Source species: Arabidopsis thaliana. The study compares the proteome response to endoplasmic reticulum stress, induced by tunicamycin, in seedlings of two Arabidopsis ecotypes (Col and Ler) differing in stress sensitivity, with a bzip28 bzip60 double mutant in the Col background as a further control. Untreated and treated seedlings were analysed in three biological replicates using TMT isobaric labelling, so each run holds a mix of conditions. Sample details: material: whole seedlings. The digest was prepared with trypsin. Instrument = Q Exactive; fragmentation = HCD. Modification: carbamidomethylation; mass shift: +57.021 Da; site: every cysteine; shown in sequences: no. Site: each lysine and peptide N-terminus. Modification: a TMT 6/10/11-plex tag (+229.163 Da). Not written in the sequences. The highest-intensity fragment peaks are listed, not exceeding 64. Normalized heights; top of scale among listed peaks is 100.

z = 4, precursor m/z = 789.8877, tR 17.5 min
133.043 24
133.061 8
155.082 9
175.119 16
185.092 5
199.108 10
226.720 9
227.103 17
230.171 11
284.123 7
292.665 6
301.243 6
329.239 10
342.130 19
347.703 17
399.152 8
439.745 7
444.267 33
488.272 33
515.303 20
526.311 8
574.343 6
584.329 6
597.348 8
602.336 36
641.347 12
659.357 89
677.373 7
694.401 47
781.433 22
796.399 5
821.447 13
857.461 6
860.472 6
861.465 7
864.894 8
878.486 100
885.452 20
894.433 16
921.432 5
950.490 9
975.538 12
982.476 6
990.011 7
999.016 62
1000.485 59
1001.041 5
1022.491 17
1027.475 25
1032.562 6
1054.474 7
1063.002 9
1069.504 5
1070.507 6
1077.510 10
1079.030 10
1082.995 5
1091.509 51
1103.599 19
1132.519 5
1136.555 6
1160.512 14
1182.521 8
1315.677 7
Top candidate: VDASGPEDCPEEGRLPDAGPPSPATHLR - 90%
Modifications: only the fixed ones
Chemical formula: C130[13C]4H211N38[15N]O47S
Calculated monoisotopic mass: 3155.5145 Da
Backbone bonds with an ion: 21 of 27
Neutral mass: 3155.522 Da
Fragment assignments:
m/z 878.486: y8
m/z 659.357: b5
m/z 999.016: y19++
m/z 1000.485: b8
m/z 1091.509: b19++
m/z 694.401: y6
m/z 602.336: b4
m/z 488.272: y9++
m/z 444.267: b2
m/z 1027.475: b17++
m/z 133.043: immonium C(cam)
m/z 781.433: y7
m/z 885.452: b7
m/z 515.303: b3
m/z 1103.599: y11
m/z 342.130: PED internal
m/z 347.703: y6++
m/z 227.103: PE internal
m/z 175.119: y1
m/z 1160.512: b9
m/z 821.447: y16++
m/z 975.538: y9
m/z 641.347: b5-H2O
m/z 230.171: cleaved tag
m/z 329.239: b1
m/z 1079.030: y20++
m/z 199.108: PE-CO internal
m/z 155.082: GP internal
m/z 950.490: y18++
m/z 597.348: y5
m/z 864.894: b14++
m/z 399.152: GPED internal
m/z 526.311: y4
m/z 284.123: GPE internal
m/z 1054.474: b18-NH3++
m/z 990.011: y19-H2O++
m/z 439.745: y8++
m/z 677.373: y6-NH3
m/z 861.465: y8-NH3
m/z 1315.677: y13
m/z 584.329: b4-H2O
m/z 1032.562: y10
m/z 301.243: a1
m/z 982.476: b8-H2O
m/z 857.461: a7
m/z 1136.555: y21++
m/z 574.343: a4
m/z 860.472: y8-H2O
m/z 921.432: b15++
m/z 1082.995: b19-NH3++
m/z 185.092: PS internal
m/z 1132.519: a9